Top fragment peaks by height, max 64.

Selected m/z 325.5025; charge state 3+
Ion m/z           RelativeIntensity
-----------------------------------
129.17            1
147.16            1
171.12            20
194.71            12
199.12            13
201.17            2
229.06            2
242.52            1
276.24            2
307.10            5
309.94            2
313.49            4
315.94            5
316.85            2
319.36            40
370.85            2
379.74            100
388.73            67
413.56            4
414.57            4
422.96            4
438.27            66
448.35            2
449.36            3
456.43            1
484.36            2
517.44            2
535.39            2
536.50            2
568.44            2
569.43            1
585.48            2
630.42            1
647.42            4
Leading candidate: VVEYAHEK
Reliability: near certain, 99%
Alternative assignments: none close
Elemental formula: C44H67N11O14
Matched intensity: 71%
Bonds covered: 4 of 7
Protein match: Fructose-bisphosphate aldolase (fba, P67477)
Protein's organism: Staphylococcus aureus
Residues whose order the peaks leave open: A5-K8
Marked peaks:
y4	484.36
y5	647.42
y6 2+	388.73
y7 2+	438.27
b2	199.12
y6-H2O 2+	379.74
a2	171.12

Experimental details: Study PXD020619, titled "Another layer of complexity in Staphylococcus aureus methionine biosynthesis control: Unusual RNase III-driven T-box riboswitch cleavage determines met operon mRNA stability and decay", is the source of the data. The sample comes from Staphylococcus aureus subsp. aureus str. Newman. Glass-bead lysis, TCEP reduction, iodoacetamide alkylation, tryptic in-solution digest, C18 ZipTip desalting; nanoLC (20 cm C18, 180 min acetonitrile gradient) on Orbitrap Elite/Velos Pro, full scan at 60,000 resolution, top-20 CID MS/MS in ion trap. Recorded for this sample: strain: Newman; material: cells; medium: chemically defined medium without methionine; treatment: methionine addition after methionine deprivation; dose: 10 mM methionine. The peptides come from proteins digested with trypsin. Fragment masses are of low resolution, good to about 0.5 m/z.